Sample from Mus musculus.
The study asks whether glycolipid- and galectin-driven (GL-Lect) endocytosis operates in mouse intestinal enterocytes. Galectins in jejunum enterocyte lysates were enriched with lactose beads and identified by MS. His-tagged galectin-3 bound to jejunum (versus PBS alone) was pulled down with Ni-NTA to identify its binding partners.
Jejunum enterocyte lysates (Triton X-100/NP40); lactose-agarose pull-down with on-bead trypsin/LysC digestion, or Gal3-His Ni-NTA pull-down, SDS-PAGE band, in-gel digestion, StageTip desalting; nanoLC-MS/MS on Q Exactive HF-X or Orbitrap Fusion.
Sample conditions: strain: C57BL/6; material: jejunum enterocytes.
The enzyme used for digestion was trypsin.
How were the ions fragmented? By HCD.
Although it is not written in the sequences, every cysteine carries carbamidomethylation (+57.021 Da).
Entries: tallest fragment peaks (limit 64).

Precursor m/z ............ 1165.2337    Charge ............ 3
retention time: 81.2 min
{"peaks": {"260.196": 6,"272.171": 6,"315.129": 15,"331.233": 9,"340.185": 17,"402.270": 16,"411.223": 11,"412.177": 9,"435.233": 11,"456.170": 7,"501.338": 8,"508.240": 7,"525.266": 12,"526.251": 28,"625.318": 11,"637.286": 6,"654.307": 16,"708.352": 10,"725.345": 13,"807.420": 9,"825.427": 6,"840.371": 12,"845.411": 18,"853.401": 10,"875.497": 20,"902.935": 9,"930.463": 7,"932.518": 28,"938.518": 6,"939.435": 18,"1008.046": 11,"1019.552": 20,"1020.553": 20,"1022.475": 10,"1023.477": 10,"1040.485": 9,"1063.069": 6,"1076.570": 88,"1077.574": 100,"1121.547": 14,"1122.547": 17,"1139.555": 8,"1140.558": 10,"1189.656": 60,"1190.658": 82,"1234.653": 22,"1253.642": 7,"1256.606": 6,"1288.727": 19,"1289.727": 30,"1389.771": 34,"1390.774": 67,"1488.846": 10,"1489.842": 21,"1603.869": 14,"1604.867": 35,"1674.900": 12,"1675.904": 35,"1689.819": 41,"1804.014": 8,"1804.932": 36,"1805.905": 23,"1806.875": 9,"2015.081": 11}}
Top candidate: LGCHLKDFGDLSFTNVPQDDPYNNLVVYPR
Reliability: low, 60%
Peaks accounted for: 1689.819: y14, 1234.653: y10, 845.411: y14++, 435.233: y3, 853.401: b15++, 902.935: b16++, 272.171: y2, 1256.606: b11